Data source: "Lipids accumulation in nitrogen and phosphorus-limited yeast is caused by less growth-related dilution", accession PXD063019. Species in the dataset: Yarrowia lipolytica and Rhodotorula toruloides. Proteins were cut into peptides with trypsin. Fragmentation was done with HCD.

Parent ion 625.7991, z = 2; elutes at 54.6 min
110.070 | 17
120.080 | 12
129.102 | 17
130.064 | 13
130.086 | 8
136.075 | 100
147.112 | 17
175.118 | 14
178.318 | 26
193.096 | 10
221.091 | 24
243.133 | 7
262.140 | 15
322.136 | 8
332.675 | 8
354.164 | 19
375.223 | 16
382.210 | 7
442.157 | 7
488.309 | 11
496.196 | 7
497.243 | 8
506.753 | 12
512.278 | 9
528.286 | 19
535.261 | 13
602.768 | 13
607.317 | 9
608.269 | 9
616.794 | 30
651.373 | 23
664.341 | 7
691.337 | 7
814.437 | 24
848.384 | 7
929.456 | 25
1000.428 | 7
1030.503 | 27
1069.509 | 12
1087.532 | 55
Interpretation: YGTDYYIIDK
P(correct): 99%
Molecular formula: C59H83N11O19 | Calculated monoisotopic mass: 1249.5867 Da | Precursor mass error: -2.4 ppm | Intensity explained: 67% | Backbone bonds with an ion: 9 of 9 | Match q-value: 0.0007
Fragment annotation: y1+ (147.11) | y2+ (262.14) | y3+ (375.22) | y4+ (488.31) | y5+ (651.37) | y6+ (814.44) | y7+ (929.46) | y8+ (1030.50) | y9+ (1087.53) | b2+ (221.09) | b3+ (322.14) | y1-H2O+ (129.10) | y1-NH3+ (130.09) | y8-H2O++ (506.75) | y9-H2O+ (1069.51) | y9-H2O++ (535.26) | a2+ (193.10) | prec-H2O++ (616.79) | internal DYY (442.16) | imm Y (136.08)